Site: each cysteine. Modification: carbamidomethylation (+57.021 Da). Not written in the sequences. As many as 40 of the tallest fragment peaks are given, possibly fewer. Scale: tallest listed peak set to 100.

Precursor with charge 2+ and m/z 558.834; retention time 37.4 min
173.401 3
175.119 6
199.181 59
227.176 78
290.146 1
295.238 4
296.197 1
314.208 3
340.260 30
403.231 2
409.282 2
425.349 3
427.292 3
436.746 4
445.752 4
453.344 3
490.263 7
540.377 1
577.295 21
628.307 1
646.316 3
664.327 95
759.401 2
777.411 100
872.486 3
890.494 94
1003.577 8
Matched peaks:
175.119,y1 +R
290.146,y2 +D
403.231,y3 +I
490.263,y4 +S
577.295,y5 +S
664.327,y6 +S
777.411,y7 +L
890.494,y8 +I
445.752,y8^2+
1003.577,y9 +L
227.176,b2 +LL
340.260,b3 +I
453.344,b4 +L
540.377,b5 +S
646.316,y6-H2O
759.401,y7-H2O
872.486,y8-H2O
436.746,y8-H2O^2+
199.181,a2
425.349,a4
296.197,int(ILS-H2O)
314.208,int(ILS)
427.292,int(LILS)
Ranking:
* LLILSSSIDR - 99%
Mods: none | Formula: C49H89N13O16 | Calculated mass: 1115.6550 Da | Matched intensity: 98% | Cleavages seen: 9 of 9 | Neutral mass: 1115.653 Da

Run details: Organism(s): Ferrimicrobium acidiphilum DSM 19497. Conditions of this sample: run type: fraction series; strain: DSM 19497; material: cells; fraction: basic reverse phase fraction 02. The proteins had been digested by trypsin. MS2 spectra: HCD, acquired on Orbitrap Fusion.